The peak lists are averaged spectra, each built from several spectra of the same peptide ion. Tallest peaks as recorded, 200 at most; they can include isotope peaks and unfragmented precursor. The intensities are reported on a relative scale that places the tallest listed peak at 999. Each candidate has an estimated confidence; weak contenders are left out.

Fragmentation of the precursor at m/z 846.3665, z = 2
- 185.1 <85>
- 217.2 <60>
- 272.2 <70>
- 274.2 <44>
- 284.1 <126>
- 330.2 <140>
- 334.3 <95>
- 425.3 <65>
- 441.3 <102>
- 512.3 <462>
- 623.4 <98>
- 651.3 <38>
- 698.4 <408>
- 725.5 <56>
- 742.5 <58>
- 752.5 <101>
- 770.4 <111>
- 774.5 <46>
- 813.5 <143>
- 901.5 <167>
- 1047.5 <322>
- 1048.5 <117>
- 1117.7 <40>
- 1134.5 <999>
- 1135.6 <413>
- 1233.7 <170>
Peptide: DLDDVSFSDWFMSK
Estimated confidence: 90%
Formula: C76H106N16O26S; Explained intensity: 72%; Bond coverage: 6 of 13; Residues whose order the peaks leave open: D1-D4, F7-S8, F11-K14
Assigned peaks: 512.3 y4+; 698.4 y5+; 813.5 y6+; 1047.5 y8+; 1134.5 y9+; 1233.7 y10+; 217.2 y2-NH3+; 1117.7 y9-NH3+; 441.3 b4-H2O+; 774.5 b7-H2O+; 1048.5 y8+ isotope; 1135.6 y9+ isotope

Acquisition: The sample derives from Zea mays. Ion dissociation was performed by HCD. Expect fragment mass errors of up to 0.5 m/z.